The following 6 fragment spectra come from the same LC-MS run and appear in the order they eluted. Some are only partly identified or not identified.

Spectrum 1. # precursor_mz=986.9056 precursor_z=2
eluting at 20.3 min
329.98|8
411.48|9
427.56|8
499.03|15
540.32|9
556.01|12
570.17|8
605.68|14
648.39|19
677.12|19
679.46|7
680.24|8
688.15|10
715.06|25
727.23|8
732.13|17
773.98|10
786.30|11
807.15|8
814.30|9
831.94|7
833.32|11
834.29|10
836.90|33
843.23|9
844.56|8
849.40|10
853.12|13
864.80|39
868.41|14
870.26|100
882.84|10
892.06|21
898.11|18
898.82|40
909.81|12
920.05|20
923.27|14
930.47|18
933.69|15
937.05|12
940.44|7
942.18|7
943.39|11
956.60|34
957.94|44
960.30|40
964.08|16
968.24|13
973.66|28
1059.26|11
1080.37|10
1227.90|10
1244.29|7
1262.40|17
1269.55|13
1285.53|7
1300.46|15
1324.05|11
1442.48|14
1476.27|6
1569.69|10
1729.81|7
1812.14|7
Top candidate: unidentified

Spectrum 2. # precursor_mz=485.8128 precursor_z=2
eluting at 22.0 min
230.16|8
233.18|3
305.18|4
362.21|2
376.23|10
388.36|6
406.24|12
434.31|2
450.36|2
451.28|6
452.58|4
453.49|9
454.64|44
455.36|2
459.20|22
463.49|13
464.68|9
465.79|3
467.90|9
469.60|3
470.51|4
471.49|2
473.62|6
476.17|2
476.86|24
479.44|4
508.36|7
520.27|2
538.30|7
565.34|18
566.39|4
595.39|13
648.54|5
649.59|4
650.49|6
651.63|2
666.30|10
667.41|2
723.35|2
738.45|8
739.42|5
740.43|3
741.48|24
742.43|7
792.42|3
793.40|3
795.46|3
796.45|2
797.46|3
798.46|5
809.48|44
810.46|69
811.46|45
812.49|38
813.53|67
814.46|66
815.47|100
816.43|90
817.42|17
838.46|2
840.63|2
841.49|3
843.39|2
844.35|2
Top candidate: none found

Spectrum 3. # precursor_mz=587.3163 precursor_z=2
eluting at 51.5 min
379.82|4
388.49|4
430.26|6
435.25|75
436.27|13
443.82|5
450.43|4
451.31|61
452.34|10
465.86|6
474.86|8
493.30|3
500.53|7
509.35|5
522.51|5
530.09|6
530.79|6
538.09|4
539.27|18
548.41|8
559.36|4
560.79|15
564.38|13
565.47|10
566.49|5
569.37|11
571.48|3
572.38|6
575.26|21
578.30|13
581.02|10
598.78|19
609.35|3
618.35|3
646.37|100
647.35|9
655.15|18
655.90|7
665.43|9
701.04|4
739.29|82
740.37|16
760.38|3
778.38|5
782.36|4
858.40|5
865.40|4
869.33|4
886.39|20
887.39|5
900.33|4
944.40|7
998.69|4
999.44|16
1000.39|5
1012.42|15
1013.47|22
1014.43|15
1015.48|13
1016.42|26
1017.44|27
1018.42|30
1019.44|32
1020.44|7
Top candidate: [+304.2071]-STMDFIR (0.60)
Marked peaks:
mz,ion
435.25,y3
782.36,y6
493.30,b2
739.29,b4
886.39,b5
999.44,b6
858.40,a5
578.30,precursor-H2O++
436.27,y3 isotope
740.37,b4 isotope
887.39,b5 isotope
1000.39,b6 isotope

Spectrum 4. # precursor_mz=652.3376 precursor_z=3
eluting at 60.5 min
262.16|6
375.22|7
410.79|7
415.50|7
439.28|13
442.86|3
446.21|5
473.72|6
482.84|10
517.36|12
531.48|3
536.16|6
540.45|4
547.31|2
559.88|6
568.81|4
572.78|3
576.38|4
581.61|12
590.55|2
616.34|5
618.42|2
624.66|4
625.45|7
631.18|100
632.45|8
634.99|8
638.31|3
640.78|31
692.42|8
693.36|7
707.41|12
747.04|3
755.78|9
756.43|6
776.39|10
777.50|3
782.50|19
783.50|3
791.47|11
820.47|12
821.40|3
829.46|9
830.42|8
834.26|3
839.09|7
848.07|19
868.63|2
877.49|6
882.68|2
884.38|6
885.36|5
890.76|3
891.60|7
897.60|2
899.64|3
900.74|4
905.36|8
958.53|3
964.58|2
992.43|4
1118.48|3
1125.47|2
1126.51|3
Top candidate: none found

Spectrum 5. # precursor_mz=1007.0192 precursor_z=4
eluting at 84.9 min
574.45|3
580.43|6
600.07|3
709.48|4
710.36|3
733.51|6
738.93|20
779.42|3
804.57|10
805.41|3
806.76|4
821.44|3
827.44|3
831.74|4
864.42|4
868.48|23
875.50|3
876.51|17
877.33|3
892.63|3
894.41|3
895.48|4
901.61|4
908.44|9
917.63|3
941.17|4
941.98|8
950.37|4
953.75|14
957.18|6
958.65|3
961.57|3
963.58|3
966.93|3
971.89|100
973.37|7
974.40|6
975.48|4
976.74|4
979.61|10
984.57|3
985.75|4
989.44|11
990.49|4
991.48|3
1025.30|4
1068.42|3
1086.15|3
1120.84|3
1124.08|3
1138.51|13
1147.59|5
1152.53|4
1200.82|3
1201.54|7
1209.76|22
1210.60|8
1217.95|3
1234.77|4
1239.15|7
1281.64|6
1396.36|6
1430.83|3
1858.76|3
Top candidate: no peptide assigned

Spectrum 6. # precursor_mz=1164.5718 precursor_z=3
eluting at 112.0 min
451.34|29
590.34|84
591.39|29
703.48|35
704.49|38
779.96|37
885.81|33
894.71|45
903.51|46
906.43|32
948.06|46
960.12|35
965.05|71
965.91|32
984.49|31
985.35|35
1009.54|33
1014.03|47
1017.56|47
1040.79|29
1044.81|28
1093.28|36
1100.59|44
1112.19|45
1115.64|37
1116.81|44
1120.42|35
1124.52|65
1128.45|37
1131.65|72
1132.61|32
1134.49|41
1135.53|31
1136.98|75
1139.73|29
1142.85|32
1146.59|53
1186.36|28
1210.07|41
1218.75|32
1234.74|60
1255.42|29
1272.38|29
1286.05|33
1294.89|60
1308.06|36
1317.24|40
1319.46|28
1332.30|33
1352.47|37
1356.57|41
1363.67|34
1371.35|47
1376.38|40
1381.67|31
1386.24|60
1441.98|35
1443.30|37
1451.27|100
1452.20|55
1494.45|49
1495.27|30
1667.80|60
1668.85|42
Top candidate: unassigned

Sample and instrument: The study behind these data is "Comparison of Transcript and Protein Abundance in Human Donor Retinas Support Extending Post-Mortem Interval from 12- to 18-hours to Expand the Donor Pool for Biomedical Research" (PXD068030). The biological material was derived from Homo sapiens. Protease used: trypsin. The spectra come from Orbitrap Eclipse, and fragmentation was by CID. Low-resolution MS/MS; allow 0.5 m/z on fragment masses.